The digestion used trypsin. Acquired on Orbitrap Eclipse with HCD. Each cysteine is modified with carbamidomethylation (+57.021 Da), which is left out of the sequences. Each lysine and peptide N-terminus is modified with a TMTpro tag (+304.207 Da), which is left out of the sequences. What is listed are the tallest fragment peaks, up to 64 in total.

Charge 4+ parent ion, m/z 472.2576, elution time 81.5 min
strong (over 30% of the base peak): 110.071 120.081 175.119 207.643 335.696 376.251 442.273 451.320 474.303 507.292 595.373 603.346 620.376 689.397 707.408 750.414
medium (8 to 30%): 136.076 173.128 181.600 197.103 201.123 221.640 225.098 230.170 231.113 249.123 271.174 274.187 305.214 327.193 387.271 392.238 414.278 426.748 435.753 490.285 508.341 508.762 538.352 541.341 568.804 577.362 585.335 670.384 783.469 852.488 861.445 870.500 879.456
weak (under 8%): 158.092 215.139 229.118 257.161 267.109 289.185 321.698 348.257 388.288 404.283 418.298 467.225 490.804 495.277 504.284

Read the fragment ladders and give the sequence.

The 4+ precursor at m/z 472.2576 corresponds to a neutral mass of 1885.001 Da.

Start at 19.018 (water plus a proton) and follow the y series from the C-terminus:
y1 175.119: +156.101 = R
y2 274.187: +99.068 = V
y3 387.271: +113.084 = L/I
y4 474.303: +87.032 = S
y5 603.346: +129.043 = E
y6 750.414: +147.068 = F
y7 879.456: +129.042 = E
From the last y ion to the whole peptide (MH+): 1006.55 = a gap, not read here

b-ion ladder, read starting at the N-terminus, from a single proton (1.007):
b1 442.273: +441.266 = H with the terminal +304.21
b2 541.341: +99.068 = V
b3 670.384: +129.043 = E
b4 783.469: +113.085 = L/I
b5 870.500: +87.031 = S

b 870.500 plus y 879.456 differs from the neutral mass plus two protons by 137.06 = H

Peptide: HVELSHEFESLVR | calculated mass: 1885.002 Da. The ladders do not distinguish L from I.

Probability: 0.99
Peak annotations:
| m/z | ion |
|---|---|
| 110.071 | immonium H |
| 120.081 | immonium F |
| 158.092 | y1-NH3 |
| 173.128 | int(LS-CO) |
| 175.119 | y1 |
| 197.103 | int(SH-CO) |
| 201.123 | int(LS) |
| 221.640 | b1 2+ |
| 225.098 | int(SH) |
| 229.118 | int(VE) |
| 257.161 | y2-NH3 |
| 267.109 | int(HE) |
| 271.174 | b2 2+ |
| 274.187 | y2 |
| 305.214 | intact tag |
| 335.696 | b3 2+ |
| 387.271 | y3 |
| 392.238 | b4 2+ |
| 414.278 | a1 |
| 426.748 | b5-H2O 2+ |
| 435.753 | b5 2+ |
| 442.273 | b1 |
| 467.225 | int(ELSH) |
| 474.303 | y4 |
| 495.277 | b6-H2O 2+ |
| 504.284 | b6 2+ |
| 508.762 | y8 2+ |
| 541.341 | b2 |
| 568.804 | b7 2+ |
| 585.335 | y5-H2O |
| 603.346 | y5 |
| 670.384 | b3 |
| 750.414 | y6 |
| 783.469 | b4 |
| 852.488 | b5-H2O |
| 861.445 | y7-H2O |
| 870.500 | b5 |
| 879.456 | y7 |